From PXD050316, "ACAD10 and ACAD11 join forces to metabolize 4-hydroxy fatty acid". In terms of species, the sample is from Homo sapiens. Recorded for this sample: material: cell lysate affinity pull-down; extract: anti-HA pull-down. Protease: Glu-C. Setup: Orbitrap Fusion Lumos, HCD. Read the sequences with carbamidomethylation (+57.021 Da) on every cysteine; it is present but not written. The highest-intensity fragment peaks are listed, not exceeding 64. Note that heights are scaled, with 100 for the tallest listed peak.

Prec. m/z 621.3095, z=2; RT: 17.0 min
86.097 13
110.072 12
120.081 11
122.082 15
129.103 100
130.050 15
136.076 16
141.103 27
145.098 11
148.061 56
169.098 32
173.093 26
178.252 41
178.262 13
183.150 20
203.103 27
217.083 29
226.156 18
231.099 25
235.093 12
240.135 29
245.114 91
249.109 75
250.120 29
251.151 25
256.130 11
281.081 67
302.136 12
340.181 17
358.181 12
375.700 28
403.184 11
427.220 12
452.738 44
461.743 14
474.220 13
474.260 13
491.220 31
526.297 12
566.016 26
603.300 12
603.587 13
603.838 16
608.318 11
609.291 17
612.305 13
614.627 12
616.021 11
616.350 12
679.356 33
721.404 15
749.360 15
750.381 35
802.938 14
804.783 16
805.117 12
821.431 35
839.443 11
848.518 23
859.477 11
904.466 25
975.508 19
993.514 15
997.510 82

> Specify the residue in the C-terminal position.
Glutamate (E).

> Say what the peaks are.
* 148.061 = y1 +E
* 249.109 = y2 +T
* 251.151 = b2 +LH
* 608.318 = b6
* 679.356 = b7 +A
* 340.181 = b7++
* 375.700 = b8++ +A
* 821.431 = b9 +A
* 461.743 = b10++ +T
* 993.514 = b11 +A
* 130.050 = y1-H2O
* 231.099 = y2-H2O
* 302.136 = y3-H2O
* 403.184 = y4-H2O
* 474.220 = y5-H2O
* 904.466 = b10-H2O
* 452.738 = b10-H2O++
* 975.508 = b11-H2O
* 612.305 = precursor-H2O++
* 86.097 = Imm-L/I
* 110.072 = Imm-H

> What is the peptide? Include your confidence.
LHTAANAAATATE
Match probability: 99%

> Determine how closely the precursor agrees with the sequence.
The calculated m/z comes out at 621.3097, for an error of -0.3 ppm.

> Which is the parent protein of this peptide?
Large ribosomal subunit protein mL65 (MRPS30, Q9NP92), residues 18 to 30.

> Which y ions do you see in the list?
y1 and y2.